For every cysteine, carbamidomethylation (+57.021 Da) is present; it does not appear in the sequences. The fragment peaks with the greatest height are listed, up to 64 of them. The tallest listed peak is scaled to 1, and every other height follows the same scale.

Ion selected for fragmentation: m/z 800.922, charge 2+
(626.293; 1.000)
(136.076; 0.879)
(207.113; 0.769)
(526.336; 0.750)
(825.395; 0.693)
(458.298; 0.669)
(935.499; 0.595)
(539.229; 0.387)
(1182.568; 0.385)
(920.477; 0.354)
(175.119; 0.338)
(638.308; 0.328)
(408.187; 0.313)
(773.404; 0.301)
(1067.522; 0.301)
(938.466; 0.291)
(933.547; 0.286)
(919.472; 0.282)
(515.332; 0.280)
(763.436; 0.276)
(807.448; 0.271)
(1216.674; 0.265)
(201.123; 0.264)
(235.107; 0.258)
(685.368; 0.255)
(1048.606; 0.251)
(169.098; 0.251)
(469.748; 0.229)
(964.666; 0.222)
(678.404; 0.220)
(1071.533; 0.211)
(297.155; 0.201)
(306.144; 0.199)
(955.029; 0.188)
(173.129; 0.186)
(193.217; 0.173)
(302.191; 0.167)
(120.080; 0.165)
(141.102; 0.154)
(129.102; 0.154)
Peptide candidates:
  SFASQFGITGFPTIK, probability 0.90
Calculated mass: 1599.8297 Da
Intensity explained: 20%
Cleavages seen: 5 of 14
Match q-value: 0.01
Source protein: protein disulfide-isomerase (LOC113496778, A0A7E5VUT9)
Location: 88-102
Organism: Trichoplusia ni
Order not shown by the fragments: S1-F2, S4-F6, G7-I8, T9-F11, P12-K15
Explained peaks:
y4 458.298
y7 763.436
y9 933.547
b2 235.107
b3 306.144
y1-H2O 129.102
a2 207.113
imm F 120.080

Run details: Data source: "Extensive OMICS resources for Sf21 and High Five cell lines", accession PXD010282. Species in the dataset: Spodoptera frugiperda and Trichoplusia ni. Recorded for this sample: strain: High Five; material: cells; extract: tryptic peptides, high pH reversed-phase prefractionated; method: MaxQuant Andromeda peak list, HCD FTMS. Protease: trypsin. Note that fragments of known charge are reported as if singly charged.